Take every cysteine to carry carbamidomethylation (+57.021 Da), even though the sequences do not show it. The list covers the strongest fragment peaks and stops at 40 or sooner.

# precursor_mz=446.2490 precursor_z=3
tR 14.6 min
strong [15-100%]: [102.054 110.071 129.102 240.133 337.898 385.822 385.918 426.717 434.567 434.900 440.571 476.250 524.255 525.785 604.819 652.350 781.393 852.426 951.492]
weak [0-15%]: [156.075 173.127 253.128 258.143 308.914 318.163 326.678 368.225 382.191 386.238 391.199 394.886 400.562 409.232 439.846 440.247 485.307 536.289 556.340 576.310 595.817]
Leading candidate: KGTVVAEKDRPH (99%)
Chemical formula: C57H97N19O18; Theoretical neutral mass: 1335.7259 Da; Precursor mass error: -0.5 ppm; Matched intensity: 73%; Bond coverage: 11 of 11; Organism: Homo sapiens; Observed mass: 1335.725 Da; Order not fixed by the main ion series: none
Peak identities: {"y1": 156.075, "y2": 253.128, "y3": 409.232, "y4": 524.255, "y5": 652.350, "y5++": 326.678, "y6": 781.393, "y6++": 391.199, "y7": 852.426, "y7++": 426.717, "y8": 951.492, "y8++": 476.250, "y9++": 525.785, "y10++": 576.310, "y11++": 604.819, "b4": 386.238, "b5": 485.307, "b6": 556.340, "y5-NH3++": 318.163, "y6-H2O++": 382.191, "y11-H2O++": 595.817, "b4-H2O": 368.225, "parent-H2O+++": 440.247, "parent-NH3+++": 440.571, "int EK-H2O": 240.133, "int EK": 258.143, "immonium E": 102.054, "immonium H": 110.071}

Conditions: Sample from Homo sapiens. The method of fragmentation was HCD.